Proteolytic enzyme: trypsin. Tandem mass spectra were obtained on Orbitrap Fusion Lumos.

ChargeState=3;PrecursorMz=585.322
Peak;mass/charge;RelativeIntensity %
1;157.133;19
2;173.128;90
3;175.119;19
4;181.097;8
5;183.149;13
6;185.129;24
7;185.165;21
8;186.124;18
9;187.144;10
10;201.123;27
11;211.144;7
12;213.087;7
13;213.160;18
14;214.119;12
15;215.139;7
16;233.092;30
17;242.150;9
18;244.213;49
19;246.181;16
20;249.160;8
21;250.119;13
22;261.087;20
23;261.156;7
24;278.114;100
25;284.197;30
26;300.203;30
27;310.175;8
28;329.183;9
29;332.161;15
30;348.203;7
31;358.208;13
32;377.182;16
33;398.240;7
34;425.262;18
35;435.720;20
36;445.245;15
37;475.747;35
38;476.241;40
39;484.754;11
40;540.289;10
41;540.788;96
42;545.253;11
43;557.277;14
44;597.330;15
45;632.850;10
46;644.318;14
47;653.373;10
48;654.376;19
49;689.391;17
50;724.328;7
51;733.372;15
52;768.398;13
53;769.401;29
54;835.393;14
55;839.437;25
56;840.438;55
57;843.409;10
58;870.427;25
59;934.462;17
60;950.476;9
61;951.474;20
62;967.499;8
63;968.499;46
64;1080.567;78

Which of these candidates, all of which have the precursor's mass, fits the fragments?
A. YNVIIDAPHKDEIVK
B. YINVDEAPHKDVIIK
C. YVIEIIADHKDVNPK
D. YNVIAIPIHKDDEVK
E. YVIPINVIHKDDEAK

Pick D, YNVIAIPIHKDDEVK.

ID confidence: 0.99
Ions assigned: 246.181: y2, 733.372: y6, 870.427: y7, 435.720: y7(2+), 1080.567: y9, 540.788: y9(2+), 597.330: y10(2+), 689.391: y12(2+), 278.114: b2, 377.182: b3, 632.850: b11(2+), 261.087: b2-NH3, 250.119: a2, 284.197: internal-VIA, 348.203: internal-PIH, 398.240: internal-NVIA
Apparently also in the isolation window: SLQADLDHLR (2+, m/z 584.31): 175.119: y1, 201.123: b2, 329.183: b3, 425.262: y3, 540.289: y4, 653.373: y5, 768.398: y6, 839.437: y7, 967.499: y8